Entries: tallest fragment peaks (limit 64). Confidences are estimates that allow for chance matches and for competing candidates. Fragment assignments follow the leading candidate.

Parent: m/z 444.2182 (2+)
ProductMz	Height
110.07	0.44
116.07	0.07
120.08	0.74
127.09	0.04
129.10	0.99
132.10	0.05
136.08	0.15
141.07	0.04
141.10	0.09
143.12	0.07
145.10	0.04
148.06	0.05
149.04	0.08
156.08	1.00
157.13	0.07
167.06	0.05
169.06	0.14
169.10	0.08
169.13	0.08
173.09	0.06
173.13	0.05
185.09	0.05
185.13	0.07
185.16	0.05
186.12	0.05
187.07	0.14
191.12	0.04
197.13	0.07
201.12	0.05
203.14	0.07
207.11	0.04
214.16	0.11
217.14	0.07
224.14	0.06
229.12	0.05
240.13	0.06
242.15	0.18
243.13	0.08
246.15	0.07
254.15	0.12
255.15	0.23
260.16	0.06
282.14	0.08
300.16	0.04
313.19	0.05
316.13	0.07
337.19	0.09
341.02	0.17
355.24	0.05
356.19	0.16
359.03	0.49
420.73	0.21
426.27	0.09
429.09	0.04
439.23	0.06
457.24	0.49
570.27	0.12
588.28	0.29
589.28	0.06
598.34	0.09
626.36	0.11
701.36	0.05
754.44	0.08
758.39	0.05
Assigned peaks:
156.08	y1
457.24	y4
110.07	imm(H)
588.28	y5
255.15	y2
356.19	y3
187.07	b2
169.06	b2-H2O
570.27	y5-H2O
282.14	b3-H2O
439.23	y4-H2O
701.36	y6
758.39	y7
300.16	b3
Leading candidate: EGLMTTVH
Confidence: 99%
Modified residues: none | Intensity explained: 36% | Backbone bonds with an ion: 7 of 7 | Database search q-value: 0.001 | Neutral mass: 886.422 Da

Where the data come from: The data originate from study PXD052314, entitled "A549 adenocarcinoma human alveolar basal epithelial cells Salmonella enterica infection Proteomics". The study covers Escherichia coli and Homo sapiens. Keep in mind that nobody digested this sample with a protease before measuring it. How were the spectra acquired? On Orbitrap Exploris 480, using HCD.